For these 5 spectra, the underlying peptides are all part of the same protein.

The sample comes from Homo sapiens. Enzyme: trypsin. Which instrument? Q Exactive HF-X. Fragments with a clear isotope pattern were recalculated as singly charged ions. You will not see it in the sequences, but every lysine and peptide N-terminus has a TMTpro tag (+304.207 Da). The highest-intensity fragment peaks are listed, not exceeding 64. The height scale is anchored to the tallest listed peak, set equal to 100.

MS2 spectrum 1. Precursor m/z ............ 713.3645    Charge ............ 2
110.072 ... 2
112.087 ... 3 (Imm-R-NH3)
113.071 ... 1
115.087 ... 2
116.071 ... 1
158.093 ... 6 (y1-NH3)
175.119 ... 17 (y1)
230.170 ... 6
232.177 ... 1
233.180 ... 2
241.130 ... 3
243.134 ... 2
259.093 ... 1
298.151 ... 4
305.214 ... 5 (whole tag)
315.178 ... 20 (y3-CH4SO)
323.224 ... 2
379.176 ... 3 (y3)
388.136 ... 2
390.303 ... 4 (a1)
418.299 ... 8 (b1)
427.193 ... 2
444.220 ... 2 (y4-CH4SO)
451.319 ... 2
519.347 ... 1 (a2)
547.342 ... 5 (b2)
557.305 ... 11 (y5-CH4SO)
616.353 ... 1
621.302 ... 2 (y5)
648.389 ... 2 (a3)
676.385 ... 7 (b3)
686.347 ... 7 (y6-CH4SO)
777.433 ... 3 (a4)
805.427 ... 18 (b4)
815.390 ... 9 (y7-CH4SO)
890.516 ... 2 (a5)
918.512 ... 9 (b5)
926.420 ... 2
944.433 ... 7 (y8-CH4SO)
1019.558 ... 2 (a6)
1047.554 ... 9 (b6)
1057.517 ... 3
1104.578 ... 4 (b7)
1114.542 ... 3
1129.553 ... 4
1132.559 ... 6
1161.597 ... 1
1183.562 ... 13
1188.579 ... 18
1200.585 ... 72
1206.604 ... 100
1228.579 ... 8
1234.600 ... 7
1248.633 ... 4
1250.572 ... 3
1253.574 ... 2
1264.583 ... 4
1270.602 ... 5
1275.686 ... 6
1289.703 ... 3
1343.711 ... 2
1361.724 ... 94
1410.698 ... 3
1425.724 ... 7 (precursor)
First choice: LEEELEGM(ox)R [99%]

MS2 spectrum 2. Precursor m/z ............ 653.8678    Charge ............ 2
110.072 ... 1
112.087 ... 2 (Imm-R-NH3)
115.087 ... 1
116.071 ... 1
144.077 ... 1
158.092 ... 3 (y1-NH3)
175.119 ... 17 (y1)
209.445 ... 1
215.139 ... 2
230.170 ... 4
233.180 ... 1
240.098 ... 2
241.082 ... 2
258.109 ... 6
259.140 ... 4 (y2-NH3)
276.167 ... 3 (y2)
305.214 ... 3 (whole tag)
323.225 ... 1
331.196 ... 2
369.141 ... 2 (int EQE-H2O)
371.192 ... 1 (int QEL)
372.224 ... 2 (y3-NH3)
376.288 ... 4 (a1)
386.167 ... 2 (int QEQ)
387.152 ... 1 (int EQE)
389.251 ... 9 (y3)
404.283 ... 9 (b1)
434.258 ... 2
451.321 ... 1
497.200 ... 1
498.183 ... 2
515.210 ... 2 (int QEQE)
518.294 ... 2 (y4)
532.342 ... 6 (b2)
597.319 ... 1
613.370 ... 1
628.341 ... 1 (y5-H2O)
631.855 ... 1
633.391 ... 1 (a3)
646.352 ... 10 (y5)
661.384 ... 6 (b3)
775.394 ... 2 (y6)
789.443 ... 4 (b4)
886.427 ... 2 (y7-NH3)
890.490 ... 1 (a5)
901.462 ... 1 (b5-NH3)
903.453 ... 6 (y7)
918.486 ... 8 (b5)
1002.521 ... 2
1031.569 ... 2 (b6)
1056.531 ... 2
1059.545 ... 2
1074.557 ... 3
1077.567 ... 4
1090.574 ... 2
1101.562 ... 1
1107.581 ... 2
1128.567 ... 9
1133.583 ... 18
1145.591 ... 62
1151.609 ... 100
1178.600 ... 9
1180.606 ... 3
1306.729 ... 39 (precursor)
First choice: VQEQELTR [99%]

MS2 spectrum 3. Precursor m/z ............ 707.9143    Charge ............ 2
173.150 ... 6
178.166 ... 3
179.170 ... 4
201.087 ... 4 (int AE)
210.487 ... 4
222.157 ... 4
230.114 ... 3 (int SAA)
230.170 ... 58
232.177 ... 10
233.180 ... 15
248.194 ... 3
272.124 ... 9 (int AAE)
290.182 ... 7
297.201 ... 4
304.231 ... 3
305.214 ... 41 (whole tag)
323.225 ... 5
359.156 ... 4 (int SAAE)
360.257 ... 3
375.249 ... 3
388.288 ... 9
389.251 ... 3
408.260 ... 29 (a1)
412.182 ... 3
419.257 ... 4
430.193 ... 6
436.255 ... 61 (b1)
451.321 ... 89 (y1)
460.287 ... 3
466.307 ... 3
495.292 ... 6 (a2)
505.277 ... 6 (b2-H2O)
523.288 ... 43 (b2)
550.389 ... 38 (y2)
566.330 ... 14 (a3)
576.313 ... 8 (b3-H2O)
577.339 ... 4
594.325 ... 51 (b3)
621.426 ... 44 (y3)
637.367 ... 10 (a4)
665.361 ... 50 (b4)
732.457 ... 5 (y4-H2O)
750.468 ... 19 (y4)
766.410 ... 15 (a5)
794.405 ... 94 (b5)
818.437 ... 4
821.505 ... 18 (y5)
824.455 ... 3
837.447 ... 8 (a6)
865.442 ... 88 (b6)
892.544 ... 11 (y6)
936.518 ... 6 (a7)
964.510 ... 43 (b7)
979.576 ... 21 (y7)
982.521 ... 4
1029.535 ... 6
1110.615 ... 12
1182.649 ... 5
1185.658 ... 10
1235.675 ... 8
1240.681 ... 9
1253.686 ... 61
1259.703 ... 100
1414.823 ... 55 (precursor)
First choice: MSAAEAVK [99%]

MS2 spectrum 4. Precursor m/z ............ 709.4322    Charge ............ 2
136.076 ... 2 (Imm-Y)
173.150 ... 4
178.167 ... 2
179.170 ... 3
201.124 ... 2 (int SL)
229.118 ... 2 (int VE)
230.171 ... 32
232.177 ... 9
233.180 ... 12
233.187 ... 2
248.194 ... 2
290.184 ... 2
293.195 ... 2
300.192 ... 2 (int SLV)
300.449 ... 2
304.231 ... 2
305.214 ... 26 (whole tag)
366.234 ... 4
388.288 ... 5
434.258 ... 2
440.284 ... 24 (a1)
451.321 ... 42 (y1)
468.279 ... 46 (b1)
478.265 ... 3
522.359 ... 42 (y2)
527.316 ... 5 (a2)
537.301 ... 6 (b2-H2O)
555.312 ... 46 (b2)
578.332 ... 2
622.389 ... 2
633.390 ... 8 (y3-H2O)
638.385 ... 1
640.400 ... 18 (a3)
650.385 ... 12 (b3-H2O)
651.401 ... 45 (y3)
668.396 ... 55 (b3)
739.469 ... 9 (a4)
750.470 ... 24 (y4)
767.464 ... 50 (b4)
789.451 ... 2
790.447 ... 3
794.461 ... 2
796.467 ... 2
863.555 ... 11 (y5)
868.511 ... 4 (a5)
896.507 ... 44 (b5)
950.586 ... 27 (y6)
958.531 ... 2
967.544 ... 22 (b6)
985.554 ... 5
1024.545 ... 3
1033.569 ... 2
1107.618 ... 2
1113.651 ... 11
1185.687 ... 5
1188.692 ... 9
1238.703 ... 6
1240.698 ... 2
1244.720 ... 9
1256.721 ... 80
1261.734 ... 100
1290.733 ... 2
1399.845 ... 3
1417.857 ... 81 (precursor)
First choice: YSLVEAK [99%]

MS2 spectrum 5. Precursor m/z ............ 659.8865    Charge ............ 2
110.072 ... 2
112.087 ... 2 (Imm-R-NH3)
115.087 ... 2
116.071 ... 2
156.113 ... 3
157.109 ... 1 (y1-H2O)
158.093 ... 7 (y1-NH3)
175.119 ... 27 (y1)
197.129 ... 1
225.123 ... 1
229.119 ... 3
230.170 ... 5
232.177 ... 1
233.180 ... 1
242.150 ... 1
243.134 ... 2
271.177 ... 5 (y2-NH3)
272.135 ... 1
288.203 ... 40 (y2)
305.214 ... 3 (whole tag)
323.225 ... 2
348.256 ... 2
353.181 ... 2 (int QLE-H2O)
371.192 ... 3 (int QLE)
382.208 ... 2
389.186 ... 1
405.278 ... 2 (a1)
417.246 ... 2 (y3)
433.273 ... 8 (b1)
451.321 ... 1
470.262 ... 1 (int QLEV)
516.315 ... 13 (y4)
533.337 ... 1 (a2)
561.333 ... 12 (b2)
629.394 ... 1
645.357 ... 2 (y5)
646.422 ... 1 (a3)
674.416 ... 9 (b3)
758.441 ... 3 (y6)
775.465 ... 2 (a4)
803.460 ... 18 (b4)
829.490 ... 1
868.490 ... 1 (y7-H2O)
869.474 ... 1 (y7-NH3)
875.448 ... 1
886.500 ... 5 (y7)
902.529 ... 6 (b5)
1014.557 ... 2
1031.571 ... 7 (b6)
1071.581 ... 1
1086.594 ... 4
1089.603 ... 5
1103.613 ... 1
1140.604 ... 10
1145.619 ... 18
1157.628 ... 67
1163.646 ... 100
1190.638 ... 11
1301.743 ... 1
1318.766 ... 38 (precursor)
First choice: QQLEVELR [99%]

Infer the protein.
Desmoplakin (DSP, P15924).